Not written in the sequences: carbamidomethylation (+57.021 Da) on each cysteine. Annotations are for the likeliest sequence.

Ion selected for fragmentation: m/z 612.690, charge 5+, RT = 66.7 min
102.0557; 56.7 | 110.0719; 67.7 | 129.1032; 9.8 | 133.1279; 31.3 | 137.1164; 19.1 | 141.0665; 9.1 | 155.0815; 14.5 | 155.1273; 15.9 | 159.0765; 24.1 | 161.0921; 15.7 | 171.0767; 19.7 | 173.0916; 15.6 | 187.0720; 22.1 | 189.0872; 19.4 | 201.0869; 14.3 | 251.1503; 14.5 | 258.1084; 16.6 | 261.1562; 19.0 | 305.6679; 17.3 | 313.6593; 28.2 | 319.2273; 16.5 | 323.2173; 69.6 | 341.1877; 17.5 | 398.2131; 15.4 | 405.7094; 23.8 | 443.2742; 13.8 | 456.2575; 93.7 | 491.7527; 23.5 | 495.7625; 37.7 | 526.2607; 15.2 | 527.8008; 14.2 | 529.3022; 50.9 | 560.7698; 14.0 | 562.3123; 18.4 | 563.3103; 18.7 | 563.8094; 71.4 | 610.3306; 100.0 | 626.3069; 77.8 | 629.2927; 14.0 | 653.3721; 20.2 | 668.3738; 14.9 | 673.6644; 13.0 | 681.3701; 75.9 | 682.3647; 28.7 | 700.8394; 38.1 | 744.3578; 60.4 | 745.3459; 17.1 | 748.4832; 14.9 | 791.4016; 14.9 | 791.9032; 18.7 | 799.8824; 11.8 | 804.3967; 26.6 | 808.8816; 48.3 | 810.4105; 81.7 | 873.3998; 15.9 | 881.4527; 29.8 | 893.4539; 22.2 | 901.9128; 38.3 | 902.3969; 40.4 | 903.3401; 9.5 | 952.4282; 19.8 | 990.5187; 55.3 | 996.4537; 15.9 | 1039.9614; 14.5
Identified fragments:
  102.0557 E immonium
  110.0719 H immonium
  129.1032 y1-H2O+
  141.0665 int. TG-H2O
  155.0815 int. PG
  159.0765 int. TG
  161.0921 int. TS-CO
  171.0767 int. TS-H2O
  173.0916 int. AT
  187.0720 int. GE
  189.0872 int. TS
  201.0869 int. AE
  258.1084 int. GAE
  261.1562 y2+
  305.6679 b6++
  313.6593 y5++
  341.1877 b7++
  398.2131 y3+
  405.7094 b8++
  456.2575 b4+
  491.7527 b10++
  495.7625 y9++
  526.2607 b11-H2O++
  610.3306 b6+
  626.3069 y5+
  653.3721 a7+
  681.3701 b7+
  700.8394 y13++
  744.3578 y14++
  799.8824 y15-H2O++
  808.8816 y15++
  810.4105 b8+
  873.3998 y16++
  881.4527 b9+
  901.9128 y17++
  902.3969 b19++
  952.4282 y18++
  990.5187 y9+
Sequence: RVAEPGAEATSSTGEESGSEHPPAVPMHNK
Probability: 99%
Could also be: none close
Elemental formula: C126H199N39O48S
Calculated monoisotopic mass: 3058.4050 Da
Explained intensity: 69%
Measured neutral mass: 3058.414 Da

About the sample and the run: The analysed material came from Homo sapiens. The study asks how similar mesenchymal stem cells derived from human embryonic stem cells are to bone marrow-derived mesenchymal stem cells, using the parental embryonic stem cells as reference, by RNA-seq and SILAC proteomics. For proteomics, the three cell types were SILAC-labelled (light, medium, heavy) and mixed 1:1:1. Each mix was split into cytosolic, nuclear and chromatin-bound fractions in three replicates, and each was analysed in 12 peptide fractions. Sample details: material: cultured cells; method: SILAC triplex (light, medium, heavy), Q Exactive HCD DDA; mixed cell types: embryonic stem cells, embryonic stem cell-derived MSC, bone marrow-derived MSC; extract: nuclear protein fraction; fraction: 3. Method used for fragmentation: HCD.